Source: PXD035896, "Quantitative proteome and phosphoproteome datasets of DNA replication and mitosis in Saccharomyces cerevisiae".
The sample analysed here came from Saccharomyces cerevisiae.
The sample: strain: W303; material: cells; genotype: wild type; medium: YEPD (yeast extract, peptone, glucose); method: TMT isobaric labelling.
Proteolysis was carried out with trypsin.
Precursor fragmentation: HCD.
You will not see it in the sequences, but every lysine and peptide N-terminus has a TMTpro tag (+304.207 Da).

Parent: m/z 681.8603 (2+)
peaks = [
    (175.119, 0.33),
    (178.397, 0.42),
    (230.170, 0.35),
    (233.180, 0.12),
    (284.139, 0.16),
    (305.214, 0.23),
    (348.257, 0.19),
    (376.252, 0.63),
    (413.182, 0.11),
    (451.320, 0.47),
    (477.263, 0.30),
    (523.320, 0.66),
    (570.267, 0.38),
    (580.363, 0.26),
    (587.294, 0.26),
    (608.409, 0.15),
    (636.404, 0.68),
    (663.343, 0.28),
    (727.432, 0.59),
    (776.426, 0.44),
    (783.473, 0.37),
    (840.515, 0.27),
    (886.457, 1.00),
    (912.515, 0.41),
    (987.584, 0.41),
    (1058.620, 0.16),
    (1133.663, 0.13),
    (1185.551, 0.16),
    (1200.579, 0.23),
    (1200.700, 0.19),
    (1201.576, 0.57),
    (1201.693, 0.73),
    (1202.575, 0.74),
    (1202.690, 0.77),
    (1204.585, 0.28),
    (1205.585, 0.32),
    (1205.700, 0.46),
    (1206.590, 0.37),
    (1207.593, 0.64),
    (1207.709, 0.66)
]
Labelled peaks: 886.46 (y6), 776.43 (b4), 570.27 (y4-NH3), 175.12 (y1), 477.26 (b2), 663.34 (b3), 587.29 (y4), 305.21 (whole tag)
First choice: GDWLPWER
Certainty: very likely
Lower-ranked matches: none
PTMs: only the fixed ones | Calculated monoisotopic mass: 1361.7053 Da | Bonds covered: 4 of 7 | Protein: ER membrane protein complex subunit 4 (EMC4, P53073) | Protein positions: 170-177 | Neutral mass: 1361.706 Da